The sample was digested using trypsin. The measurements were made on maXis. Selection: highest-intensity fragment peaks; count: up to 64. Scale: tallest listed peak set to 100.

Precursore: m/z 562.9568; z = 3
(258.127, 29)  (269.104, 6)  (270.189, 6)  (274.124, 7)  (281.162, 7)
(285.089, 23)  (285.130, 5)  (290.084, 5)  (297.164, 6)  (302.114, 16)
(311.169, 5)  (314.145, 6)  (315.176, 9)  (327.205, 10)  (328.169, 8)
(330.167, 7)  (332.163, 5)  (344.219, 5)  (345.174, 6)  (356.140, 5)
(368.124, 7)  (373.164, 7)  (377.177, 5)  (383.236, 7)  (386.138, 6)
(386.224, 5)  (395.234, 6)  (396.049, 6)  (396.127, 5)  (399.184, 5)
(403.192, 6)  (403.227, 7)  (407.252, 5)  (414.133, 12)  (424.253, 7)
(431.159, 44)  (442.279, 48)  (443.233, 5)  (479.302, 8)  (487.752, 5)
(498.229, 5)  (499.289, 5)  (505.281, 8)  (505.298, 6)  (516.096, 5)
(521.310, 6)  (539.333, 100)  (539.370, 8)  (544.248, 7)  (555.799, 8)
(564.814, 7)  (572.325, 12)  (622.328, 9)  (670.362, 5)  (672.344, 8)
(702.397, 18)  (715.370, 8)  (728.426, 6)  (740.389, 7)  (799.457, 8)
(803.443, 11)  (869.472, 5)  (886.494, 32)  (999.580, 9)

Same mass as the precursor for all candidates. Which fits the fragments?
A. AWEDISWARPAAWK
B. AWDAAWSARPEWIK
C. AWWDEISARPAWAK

AWWDEISARPAWAK, choice C. Matched b and y ion counts: 5 for A, 3 for B and 9 for C.

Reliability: 99%
Assigned peaks: 258.127 = b2 | 386.224 = y3-H2O | 564.814 = y10 2+ | 572.325 = y5 | 622.328 = y11 2+ | 715.370 = y12 2+ | 728.426 = y6 | 799.457 = y7 | 869.472 = y8-NH3 | 886.494 = y8 | 999.580 = y9
Probably co-isolated: MIPTKPMVVETFATYPPLGR, charge 4, m/z 562.81; its peaks: 442.279 = y4 | 443.233 = b4 | 539.333 = y5 | 702.397 = y6 | 803.443 = y7